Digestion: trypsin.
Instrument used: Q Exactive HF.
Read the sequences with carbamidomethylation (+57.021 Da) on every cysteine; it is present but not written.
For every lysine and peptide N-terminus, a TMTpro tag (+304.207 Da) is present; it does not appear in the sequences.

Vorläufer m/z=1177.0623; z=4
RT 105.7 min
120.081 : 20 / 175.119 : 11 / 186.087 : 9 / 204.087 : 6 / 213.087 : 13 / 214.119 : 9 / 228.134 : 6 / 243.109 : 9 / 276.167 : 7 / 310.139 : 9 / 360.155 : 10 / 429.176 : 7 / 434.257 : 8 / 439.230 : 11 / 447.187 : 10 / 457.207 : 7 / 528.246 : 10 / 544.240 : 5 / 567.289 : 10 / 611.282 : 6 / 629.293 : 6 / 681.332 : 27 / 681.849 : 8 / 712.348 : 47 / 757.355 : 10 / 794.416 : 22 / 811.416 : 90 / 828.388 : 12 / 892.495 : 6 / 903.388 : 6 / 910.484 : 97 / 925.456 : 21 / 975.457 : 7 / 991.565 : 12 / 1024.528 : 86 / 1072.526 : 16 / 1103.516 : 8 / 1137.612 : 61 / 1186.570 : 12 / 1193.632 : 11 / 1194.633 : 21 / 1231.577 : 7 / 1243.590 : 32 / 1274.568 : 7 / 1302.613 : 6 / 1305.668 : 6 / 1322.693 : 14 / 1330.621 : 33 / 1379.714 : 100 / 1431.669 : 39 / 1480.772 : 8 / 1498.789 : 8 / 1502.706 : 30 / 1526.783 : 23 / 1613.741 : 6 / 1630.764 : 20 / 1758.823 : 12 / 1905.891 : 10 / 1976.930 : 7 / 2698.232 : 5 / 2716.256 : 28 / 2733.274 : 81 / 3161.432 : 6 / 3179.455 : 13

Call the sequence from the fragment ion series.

The precursor's neutral mass is 4704.220 Da, given m/z 1177.0623 and charge 4+.

y ladder from the C-terminus, baseline water + proton = 19.018:
y1 175.119: +156.101 = R
y2 276.167: +101.048 = T
y3 439.230: +163.063 = Y
y4 567.289: +128.059 = Q
y5 681.332: +114.043 = N
y6 794.416: +113.084 = L/I
y7 925.456: +131.040 = M
y8 1072.526: +147.070 = F
y9 1186.570: +114.044 = N
y10 1243.590: +57.020 = G
y11 1330.621: +87.031 = S
y12 1431.669: +101.048 = T
y13 1502.706: +71.037 = A
y14 1630.764: +128.058 = Q
y15 1758.823: +128.059 = Q
y16 1905.891: +147.068 = F
y17 1976.930: +71.039 = A
y? 2733.274: +756.344 = a stretch that the mass alone does not identify
y? 3179.455: +446.181 = a stretch that the mass alone does not identify
What is left from the last y ion to MH+: 1525.77 = a stretch that the mass alone does not identify

b series from the N-terminal end, starting value H+ (1.007):
b1 434.257: +433.250 = E with the terminal +304.21
b3 712.348: +278.091 = a gap consistent with D + Y, or F + M, or M + M(+15.99)
b4 811.416: +99.068 = V
b5 910.484: +99.068 = V
b6 1024.528: +114.044 = N
b7 1137.612: +113.084 = L/I
b8 1194.633: +57.021 = G
b9 1322.693: +128.060 = Q
b10 1379.714: +57.021 = G
b11 1526.783: +147.069 = F

These steps get as far as E<gap 278.091>VVNLGQGF<gap 446.181><gap 756.344>AFQQATSGNFMLNQYTR, leaving the gaps open. L = Leu or Ile.

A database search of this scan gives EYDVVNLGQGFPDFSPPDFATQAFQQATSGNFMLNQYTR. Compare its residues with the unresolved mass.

- YD: calculated 278.090, observed 278.091
- PDFS: calculated 446.180, observed 446.181
- PPDFATQ: calculated 756.344, observed 756.344
Total: 4704.219 Da calculated, 4704.220 Da from the precursor.

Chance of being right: 0.99
Assignments:
120.081  immonium F
175.119  y_1
186.087  internal-GQ
213.087  internal-PD
214.119  internal-VN
228.134  internal-NL
243.109  internal-NQ
276.167  y_2
310.139  internal-PPD
360.155  internal-FPD
434.257  b_1
439.230  y_3
447.187  internal-PDFS
457.207  internal-PPDF
528.246  internal-PPDFA
544.240  internal-PDFSP
567.289  y_4
629.293  internal-PPDFAT
681.332  y_5
712.348  b_3
794.416  y_6
811.416  b_4
910.484  b_5
925.456  y_7
1024.528  b_6
1072.526  y_8
1103.516  y_19^2
1137.612  b_7
1186.570  y_9
1194.633  b_8
1243.590  y_10
1305.668  b_9-17
1322.693  b_9
1330.621  y_11
1379.714  b_10
1431.669  y_12
1498.789  a_11
1502.706  y_13
1526.783  b_11
1613.741  y_14-17
1630.764  y_14
1758.823  y_15
1905.891  y_16
1976.930  y_17
2716.256  y_24-17
2733.274  y_24
3161.432  y_28-18
3179.455  y_28